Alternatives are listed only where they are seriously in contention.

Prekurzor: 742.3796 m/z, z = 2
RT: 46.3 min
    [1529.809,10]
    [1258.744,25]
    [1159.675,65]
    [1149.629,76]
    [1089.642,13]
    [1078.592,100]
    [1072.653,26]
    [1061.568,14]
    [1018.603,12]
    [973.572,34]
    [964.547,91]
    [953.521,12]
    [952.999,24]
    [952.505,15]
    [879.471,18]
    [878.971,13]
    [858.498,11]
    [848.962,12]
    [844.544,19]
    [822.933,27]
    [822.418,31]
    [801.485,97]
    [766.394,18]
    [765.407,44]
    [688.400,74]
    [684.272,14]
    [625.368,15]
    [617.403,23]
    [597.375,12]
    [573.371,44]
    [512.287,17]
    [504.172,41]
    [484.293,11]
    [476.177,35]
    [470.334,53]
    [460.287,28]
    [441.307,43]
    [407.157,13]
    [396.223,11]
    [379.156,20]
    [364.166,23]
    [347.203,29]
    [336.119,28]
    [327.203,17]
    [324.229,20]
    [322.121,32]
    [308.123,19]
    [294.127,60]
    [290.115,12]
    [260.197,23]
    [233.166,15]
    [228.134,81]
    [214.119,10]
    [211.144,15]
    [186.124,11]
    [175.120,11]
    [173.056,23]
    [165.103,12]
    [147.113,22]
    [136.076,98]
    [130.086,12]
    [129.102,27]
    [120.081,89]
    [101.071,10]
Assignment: NGYANYLDLLTAR [confident]
Elemental formula: C66H102N18O21
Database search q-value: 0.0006
Organism: Cellulophaga lytica
Fragment matches: 136.076 [imm. Y]; 175.120 [y1]; 347.203 [y3]; 460.287 [y4]; 573.371 [y5]; 688.400 [y6]; 801.485 [y7]; 964.547 [y8]; 1061.568 [y9-17]; 1078.592 [y9]; 1149.629 [y10]

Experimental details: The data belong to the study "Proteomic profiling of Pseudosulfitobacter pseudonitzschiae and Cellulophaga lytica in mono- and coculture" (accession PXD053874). Species in the dataset: Cellulophaga lytica and Pseudosulfitobacter pseudonitzschiae. The study examines how coculture on agar affects the proteomes of the marine bacteria Pseudosulfitobacter pseudonitzschiae SW and Cellulophaga lytica PlyA2, which interact through microbial hitchhiking. Monocultures of each strain and cocultures were grown on rich marine agar, with four biological replicate plates per condition, and analysed by label-free shotgun proteomics. Cells harvested from RMAR agar plates, lysed in SDS/DTT buffer by sonication, digested using protein aggregation capture on microparticles; nano-LC (nLC1000) Orbitrap Exploris 480 data-dependent MS/MS, label-free quantification with MaxQuant. Experimental condition: material: cells from agar colonies; medium: RMAR agar (1.2% agar). Protease used: trypsin. How were the spectra acquired? On Orbitrap Exploris 480, using HCD.